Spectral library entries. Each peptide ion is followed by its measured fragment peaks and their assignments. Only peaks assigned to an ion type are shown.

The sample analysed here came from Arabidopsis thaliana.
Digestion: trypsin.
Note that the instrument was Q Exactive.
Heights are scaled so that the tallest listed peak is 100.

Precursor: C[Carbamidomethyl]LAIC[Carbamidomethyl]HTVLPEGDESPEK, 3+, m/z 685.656
"147.112","11" "y(1)"
"199.108","19" "int. PE-CO"
"227.102","19" "int. PE"
"246.127","100" "a(2)"
"258.146","4" "y(2)-H2O"
"274.122","21" "b(2)"
"298.097","13" "int. C[Carbamidomethyl]H"
"345.159","26" "b(3)"
"373.207","42" "y(3)"
"399.150","21" "int. PEGD"
"419.689","4" "b(7)-H2O^2"
"420.186","4" "b(7)-H2O^2+i"
"428.694","8" "b(7)^2"
"460.239","23" "y(4)"
"494.216","19" "y(9)^2"
"589.280","12" "y(5)"
"615.226","12" "int. PEGDES"
"761.332","28" "y(7)"
"838.370","2" "b(7)-H2O"
"856.384","7" "b(7)"
"890.369","16" "y(8)"
"937.437","5" "b(8)-H2O"
"955.448","10" "b(8)"
"969.415","2" "y(9)-H2O"
"987.426","71" "y(9)"
"1100.519","11" "y(10)"
"1199.570","2" "y(11)"
Confidence: very high, 99%

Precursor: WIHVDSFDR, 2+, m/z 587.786
"86.097","100" "immonium L/I"
"110.072","68" "immonium H"
"112.087","12" "immonium R-NH3"
"120.081","64" "immonium F"
"157.109","5" "y(1)-H2O"
"158.093","9" "y(1)-NH3"
"159.091","12" "immonium W"
"175.119","61" "y(1)"
"209.140","11" "int. HV-CO"
"237.134","7" "int. HV"
"251.150","2" "int. IH"
"272.176","13" "a(2)"
"438.202","14" "y(7)^2"
"524.248","14" "y(4)"
"639.271","17" "y(5)"
"875.400","10" "y(7)"
Confidence: very high, 99%